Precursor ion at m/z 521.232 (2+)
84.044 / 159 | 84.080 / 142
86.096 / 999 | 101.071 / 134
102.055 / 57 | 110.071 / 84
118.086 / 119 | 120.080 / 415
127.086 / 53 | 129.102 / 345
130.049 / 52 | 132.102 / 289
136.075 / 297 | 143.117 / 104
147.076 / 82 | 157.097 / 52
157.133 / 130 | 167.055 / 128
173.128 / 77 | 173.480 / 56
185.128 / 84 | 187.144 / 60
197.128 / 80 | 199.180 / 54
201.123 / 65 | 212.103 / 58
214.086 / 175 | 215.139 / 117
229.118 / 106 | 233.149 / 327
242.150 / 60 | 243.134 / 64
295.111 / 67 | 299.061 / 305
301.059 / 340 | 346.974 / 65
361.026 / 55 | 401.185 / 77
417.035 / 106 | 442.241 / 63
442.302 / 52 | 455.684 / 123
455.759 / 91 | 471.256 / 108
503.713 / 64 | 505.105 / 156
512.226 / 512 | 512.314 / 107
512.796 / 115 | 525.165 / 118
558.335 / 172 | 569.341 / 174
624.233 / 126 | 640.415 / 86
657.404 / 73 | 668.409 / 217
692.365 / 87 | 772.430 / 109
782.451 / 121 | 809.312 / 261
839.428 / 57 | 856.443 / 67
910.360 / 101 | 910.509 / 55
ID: FM(ox)DDVGQTL
How sure: 99%
PTMs: oxidation on M2
Formula: C44H68N10O17S
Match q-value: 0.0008
Protein: E3 ubiquitin-protein ligase HECTD1 (HECTD1, Q9ULT8)
Observed mass: 1040.449 Da
Explained peaks:
132.10,y1
233.15,y2
295.11,b2
525.17,b4
624.23,b5
809.31,b7
910.36,b8
215.14,y2-H2O
512.23,precursor-H2O++
84.04,immonium Q-NH3
86.10,immonium L/I
101.07,immonium Q
120.08,immonium F

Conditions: The sample comes from Homo sapiens. Conditions of this sample: run type: fraction series; strain: SK-N-MC expressing HLA-A*02:01; material: cells; health: Ewing sarcoma; treatment: interferon gamma; dose: 100 IU/mL; time: 24 h; extract: HLA class I peptides (bb7.2 immunoprecipitation); fraction: 10. The peptides were analyzed without enzymatic digestion. Peptides were fragmented with HCD and the spectra were recorded on Orbitrap Fusion.